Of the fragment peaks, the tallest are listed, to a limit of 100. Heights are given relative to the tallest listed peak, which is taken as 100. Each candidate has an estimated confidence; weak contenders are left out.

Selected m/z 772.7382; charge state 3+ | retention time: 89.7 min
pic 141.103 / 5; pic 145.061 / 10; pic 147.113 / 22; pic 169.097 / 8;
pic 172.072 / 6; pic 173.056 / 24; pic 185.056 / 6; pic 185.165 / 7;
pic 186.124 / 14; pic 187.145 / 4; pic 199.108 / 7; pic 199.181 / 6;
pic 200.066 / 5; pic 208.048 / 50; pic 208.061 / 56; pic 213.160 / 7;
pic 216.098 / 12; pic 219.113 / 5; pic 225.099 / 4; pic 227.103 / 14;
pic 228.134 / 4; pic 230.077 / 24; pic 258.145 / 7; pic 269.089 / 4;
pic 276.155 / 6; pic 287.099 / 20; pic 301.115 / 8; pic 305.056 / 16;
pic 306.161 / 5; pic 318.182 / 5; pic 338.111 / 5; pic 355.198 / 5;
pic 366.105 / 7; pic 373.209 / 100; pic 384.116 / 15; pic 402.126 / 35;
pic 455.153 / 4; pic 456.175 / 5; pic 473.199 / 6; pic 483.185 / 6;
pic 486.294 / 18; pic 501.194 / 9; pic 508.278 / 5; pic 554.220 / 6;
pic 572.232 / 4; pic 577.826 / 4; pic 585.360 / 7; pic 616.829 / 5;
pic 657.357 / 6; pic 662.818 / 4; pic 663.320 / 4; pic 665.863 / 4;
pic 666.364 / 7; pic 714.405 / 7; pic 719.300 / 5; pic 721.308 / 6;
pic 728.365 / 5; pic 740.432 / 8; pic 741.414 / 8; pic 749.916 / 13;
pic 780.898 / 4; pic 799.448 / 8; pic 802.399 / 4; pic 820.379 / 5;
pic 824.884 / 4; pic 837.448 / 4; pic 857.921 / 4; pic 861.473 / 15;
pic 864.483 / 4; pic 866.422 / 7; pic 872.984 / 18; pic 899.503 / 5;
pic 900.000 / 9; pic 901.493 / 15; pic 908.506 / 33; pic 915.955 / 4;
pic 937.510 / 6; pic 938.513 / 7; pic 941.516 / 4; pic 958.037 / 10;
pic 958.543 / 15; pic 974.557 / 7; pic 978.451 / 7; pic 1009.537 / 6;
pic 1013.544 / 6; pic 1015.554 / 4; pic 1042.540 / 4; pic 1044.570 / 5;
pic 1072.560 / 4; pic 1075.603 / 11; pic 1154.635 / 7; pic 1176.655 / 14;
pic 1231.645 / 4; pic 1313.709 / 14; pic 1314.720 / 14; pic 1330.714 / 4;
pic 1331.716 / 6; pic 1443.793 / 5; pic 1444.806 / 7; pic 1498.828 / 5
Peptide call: DGGGDVAFVK(cam)HTTIFEVLPEK [strong, 90%]
Modified residues: carbamidomethylation on K10
Molecular formula: C105H162N26O33
Mass error: +5.6 ppm
Share of listed intensity explained: 61%
Cleavages seen: 19 of 20
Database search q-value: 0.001
Observed mass: 2315.193 Da
Ion assignments: 145.061 [a2], 147.113 [y1], 172.072 [internal GGG], 173.056 [b2], 185.165 [internal VL-CO], 199.108 [internal PE-CO], 213.160 [internal VL], 219.113 [internal AF], 227.103 [internal PE], 230.077 [b3], 258.145 [y2-H2O], 269.089 [b4-H2O], 276.155 [y2], 287.099 [b4], 318.182 [internal VAF], 355.198 [y3-H2O], 373.209 [y3], 384.116 [b5-H2O], 402.126 [b5], 473.199 [a6], 483.185 [b6-H2O], 486.294 [y4], 501.194 [b6], 554.220 [b7-H2O], 572.232 [b7], 585.360 [y5], 657.357 [y11^2], 662.818 [b13-H2O^2], 663.320 [b13-H2O^2+i], 714.405 [y6], 719.300 [b8], 728.365 [b14^2], 749.916 [y12^2], 799.448 [y13^2], 861.473 [y7], 866.422 [b16^2], 872.984 [y14^2], 899.503 [y15-H2O^2], 900.000 [y15-NH3^2], 908.506 [y15^2], 915.955 [b17^2], 958.037 [y16^2], 958.543 [y16^2+i], 974.557 [y8], 1015.554 [y17^2], 1075.603 [y9], 1176.655 [y10], 1313.709 [y11], 1314.720 [y11+i], 1498.828 [y12]

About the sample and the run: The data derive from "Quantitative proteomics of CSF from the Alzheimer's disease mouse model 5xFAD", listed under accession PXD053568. The sample originates from Mus musculus. Sample conditions: material: cerebrospinal fluid. Digestion of the proteins employed trypsin. For these measurements the instrument was Q Exactive HF and fragmentation was done by HCD.